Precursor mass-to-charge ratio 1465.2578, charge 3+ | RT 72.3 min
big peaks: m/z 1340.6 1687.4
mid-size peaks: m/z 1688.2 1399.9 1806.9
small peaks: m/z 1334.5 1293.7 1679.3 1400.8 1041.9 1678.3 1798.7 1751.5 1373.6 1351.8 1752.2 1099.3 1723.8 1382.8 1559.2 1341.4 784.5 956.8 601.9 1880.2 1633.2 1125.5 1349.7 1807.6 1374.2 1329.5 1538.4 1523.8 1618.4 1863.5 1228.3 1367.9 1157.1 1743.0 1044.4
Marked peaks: 1340.6 is y34+++, 1687.4 is y28++, 1399.9 is y23++, 1334.5 is y34-H2O+++, 1293.7 is y21++, 1041.9 is b18++ or y17++, 1678.3 is y28-H2O++, 1751.5 is y30++, 784.5 is y6, 1349.7 is b12, 1538.4 is b27++
Likeliest peptide: LYVPYEQGAPC(cam)ASC(cam)PDNC(cam)DDGLC(cam)TNGC(cam)KYEDLYSNC(cam)K (probable)
Mods: carbamidomethylation on C11, carbamidomethylation on C14, carbamidomethylation on C18, carbamidomethylation on C23, carbamidomethylation on C27 and carbamidomethylation on C36; Molecular formula: C181H269N49O67S6; Calculated mass: 4392.7473 Da; Error: +1.0 ppm; Explained intensity: 58%; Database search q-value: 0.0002; Protein match: Cysteine-rich secretory protein 3 (CRISP3, P54108); Species: Homo sapiens; Neutral mass: 4392.752 Da; Order not fixed by the main ion series: L1-V3, P4-Q7, G8-A9, P10-A12, S13-C14, P15-D16, N17-C27, K28-D31, L32-K37

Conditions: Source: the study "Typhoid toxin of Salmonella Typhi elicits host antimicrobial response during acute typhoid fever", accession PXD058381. The sample originates from Homo sapiens. Recorded for this sample: material: blood plasma, immunodepleted of 14 abundant proteins. Digest: trypsin. MS instrument: LTQ Orbitrap Elite | fragmentation: CID. Fragment tolerance: 0.5 m/z.